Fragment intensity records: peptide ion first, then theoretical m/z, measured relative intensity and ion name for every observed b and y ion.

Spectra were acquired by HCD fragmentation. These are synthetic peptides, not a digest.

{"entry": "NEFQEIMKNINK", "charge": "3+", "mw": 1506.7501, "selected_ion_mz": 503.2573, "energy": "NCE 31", "ions": [[1117.603, 0.02, "y9"], [989.545, 0.30, "y8"], [860.502, 0.24, "y7"], [747.418, 0.37, "y6"], [697.361, 0.19, "y11(2+)"], [648.262, 0.02, "b5"], [632.840, 1.00, "y10(2+)"], [616.378, 0.24, "y5"], [559.305, 0.62, "y9(2+)"], [495.276, 0.34, "y8(2+)"], [488.283, 0.28, "y4"], [430.755, 0.18, "y7(2+)"], [391.161, 0.06, "b3"], [374.213, 0.14, "y6(2+)"], [308.692, 0.08, "y5(2+)"], [261.156, 0.29, "y2"], [244.093, 0.31, "b2"], [147.113, 0.23, "y1"]]}

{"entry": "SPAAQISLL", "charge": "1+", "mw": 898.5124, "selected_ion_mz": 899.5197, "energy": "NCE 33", "ions": [[812.488, 0.01, "y8"], [768.425, 0.02, "b8"], [655.341, 0.11, "b7"], [573.361, 0.01, "y5"], [568.309, 0.32, "b6"], [455.225, 1.00, "b5"], [445.302, 0.01, "y4"], [332.218, 0.02, "y3"], [327.166, 0.60, "b4"], [256.129, 0.51, "b3"], [245.186, 0.04, "y2"], [185.092, 0.17, "b2"], [132.102, 0.01, "y1"]]}

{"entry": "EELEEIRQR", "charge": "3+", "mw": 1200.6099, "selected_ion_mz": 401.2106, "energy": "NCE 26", "ions": [[536.791, 0.10, "y8(2+)"], [472.270, 1.00, "y7(2+)"], [415.728, 0.94, "y6(2+)"], [372.177, 0.01, "b3"], [351.206, 0.37, "y5(2+)"], [303.178, 0.02, "y2"], [286.685, 0.20, "y4(2+)"], [259.092, 0.03, "b2"], [230.143, 0.03, "y3(2+)"], [175.119, 0.07, "y1"]]}

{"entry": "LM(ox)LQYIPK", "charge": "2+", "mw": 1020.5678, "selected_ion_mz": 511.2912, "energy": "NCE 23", "ions": [[908.491, 0.14, "y7"], [778.417, 0.24, "b6"], [761.456, 0.89, "y6"], [665.333, 0.23, "b5"], [648.372, 0.26, "y5"], [520.313, 0.11, "y4"], [502.269, 0.51, "b4"], [454.749, 0.26, "y7(2+)"], [374.211, 0.15, "b3"], [357.250, 0.13, "y3"], [261.127, 0.52, "b2"], [244.166, 1.00, "y2"], [147.113, 0.26, "y1"]]}

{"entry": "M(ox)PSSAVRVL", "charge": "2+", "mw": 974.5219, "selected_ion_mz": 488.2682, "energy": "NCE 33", "ions": [[828.494, 0.69, "y8"], [731.441, 1.00, "y7"], [644.409, 0.70, "y6"], [557.377, 0.34, "y5"], [486.340, 0.34, "y4"], [422.721, 0.04, "b8(2+)"], [414.751, 0.32, "y8(2+)"], [387.271, 0.28, "y3"], [373.187, 0.05, "b7(2+)"], [332.127, 0.06, "b3"], [245.095, 0.29, "b2"], [231.170, 0.03, "y2"], [132.102, 0.06, "y1"]]}

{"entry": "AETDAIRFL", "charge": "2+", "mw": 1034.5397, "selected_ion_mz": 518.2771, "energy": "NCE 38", "ions": [[835.467, 0.96, "y7"], [734.420, 0.67, "y6"], [619.393, 1.00, "y5"], [548.355, 0.31, "y4"], [435.271, 0.32, "y3"], [279.170, 0.08, "y2"], [201.087, 0.54, "b2"], [132.102, 0.42, "y1"]]}

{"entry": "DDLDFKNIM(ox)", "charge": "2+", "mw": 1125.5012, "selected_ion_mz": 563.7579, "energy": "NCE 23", "ions": [[1011.482, 0.01, "y8"], [961.463, 0.26, "b8"], [896.455, 0.23, "y7"], [848.378, 0.07, "b7"], [783.371, 1.00, "y6"], [734.336, 0.02, "b6"], [668.344, 0.62, "y5"], [606.241, 0.09, "b5"], [521.275, 0.32, "y4"], [506.244, 0.03, "y8(2+)"], [481.235, 0.01, "b8(2+)"], [459.172, 0.33, "b4"], [448.731, 0.41, "y7(2+)"], [424.693, 0.01, "b7(2+)"], [393.180, 0.05, "y3"], [392.189, 0.01, "y6(2+)"], [367.671, 0.01, "b6(2+)"], [344.145, 0.29, "b3"], [334.675, 0.01, "y5(2+)"], [279.137, 0.10, "y2"], [231.061, 0.46, "b2"], [166.053, 0.56, "y1"]]}

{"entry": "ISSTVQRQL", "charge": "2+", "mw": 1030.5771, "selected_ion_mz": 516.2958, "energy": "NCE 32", "ions": [[918.500, 1.00, "y8"], [900.490, 0.09, "b8"], [831.468, 0.99, "y7"], [772.431, 0.03, "b7"], [744.436, 0.32, "y6"], [643.389, 0.40, "y5"], [544.320, 0.58, "y4"], [488.271, 0.01, "b5"], [459.754, 0.01, "y8(2+)"], [450.749, 0.01, "b8(2+)"], [416.262, 0.16, "y3"], [389.203, 0.01, "b4"], [386.719, 0.01, "b7(2+)"], [372.722, 0.01, "y6(2+)"], [322.198, 0.04, "y5(2+)"], [288.155, 0.01, "b3"], [272.664, 0.01, "y4(2+)"], [260.160, 0.02, "y2"], [201.123, 0.34, "b2"], [132.102, 0.02, "y1"]]}

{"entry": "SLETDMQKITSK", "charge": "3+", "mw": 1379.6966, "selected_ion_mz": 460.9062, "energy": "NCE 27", "ions": [[1051.545, 0.02, "y9"], [950.498, 0.08, "y8"], [835.471, 0.05, "y7"], [704.430, 0.07, "y6"], [647.340, 0.07, "y11(2+)"], [590.798, 1.00, "y10(2+)"], [576.372, 0.08, "y5"], [574.287, 0.01, "b10(2+)"], [526.276, 0.37, "y9(2+)"], [475.752, 0.09, "y8(2+)"], [448.277, 0.07, "y4"], [418.239, 0.10, "y7(2+)"], [335.193, 0.12, "y3"], [330.166, 0.01, "b3"], [288.689, 0.01, "y5(2+)"], [234.145, 0.09, "y2"], [201.123, 0.23, "b2"], [147.113, 0.05, "y1"]]}

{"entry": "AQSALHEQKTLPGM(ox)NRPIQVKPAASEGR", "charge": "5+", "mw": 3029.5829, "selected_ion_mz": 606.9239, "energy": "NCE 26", "ions": [[912.481, 0.07, "y17(2+)"], [808.432, 0.03, "y22(3+)"], [782.090, 0.09, "b21(3+)"], [739.392, 0.17, "b20(3+)"], [706.369, 0.14, "b19(3+)"], [687.342, 1.00, "y7"], [680.034, 0.09, "y19(3+)"], [646.351, 0.05, "y18(3+)"], [608.656, 0.54, "y17(3+)"], [604.325, 0.22, "b11(2+)"], [590.289, 0.14, "y6"], [576.305, 0.04, "y16(3+)"], [547.783, 0.05, "b10(2+)"], [519.252, 0.11, "y5"], [497.259, 0.02, "b9(2+)"], [448.215, 0.06, "y4"], [408.222, 0.06, "y8(2+)"], [344.175, 0.61, "y7(2+)"], [287.135, 0.08, "b3"], [232.140, 0.11, "y2"], [200.103, 0.60, "b2"], [175.119, 0.02, "y1"]]}

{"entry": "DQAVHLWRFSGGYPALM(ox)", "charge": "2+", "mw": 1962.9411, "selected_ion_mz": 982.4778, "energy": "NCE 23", "ions": [[1517.728, 0.22, "b13"], [1300.614, 0.11, "y11"], [1240.622, 0.08, "b10"], [1153.590, 0.05, "b9"], [1114.535, 0.08, "y10"], [1006.522, 0.09, "b8"], [958.434, 0.06, "y9"], [924.964, 0.27, "y16(2+)"], [899.955, 0.73, "b16(2+)"], [860.935, 0.07, "y15(2+)"], [850.421, 0.05, "b7"], [843.413, 0.48, "b15(2+)"], [825.417, 0.14, "y14(2+)"], [811.365, 0.05, "y8"], [807.894, 0.13, "b14(2+)"], [775.882, 0.22, "y13(2+)"], [759.368, 0.11, "b13(2+)"], [724.333, 0.06, "y7"], [664.341, 0.18, "b6"], [610.291, 0.05, "y5"], [551.257, 0.13, "b5"], [447.227, 1.00, "y4"], [414.198, 0.08, "b4"], [315.130, 0.14, "b3"], [279.137, 0.12, "y2"], [166.053, 0.07, "y1"]]}

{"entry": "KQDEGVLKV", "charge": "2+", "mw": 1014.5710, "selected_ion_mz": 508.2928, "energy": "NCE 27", "ions": [[898.499, 0.08, "b8"], [887.483, 0.27, "y8"], [770.404, 1.00, "b7"], [759.425, 0.18, "y7"], [657.320, 0.37, "b6"], [644.398, 0.08, "y6"], [558.252, 0.02, "b5"], [515.355, 0.05, "y5"], [501.230, 0.05, "b4"], [449.753, 0.04, "b8(2+)"], [444.245, 0.01, "y8(2+)"], [372.188, 0.07, "b3"], [359.265, 0.10, "y3"], [257.161, 0.04, "b2"], [246.181, 0.34, "y2"], [118.086, 0.03, "y1"]]}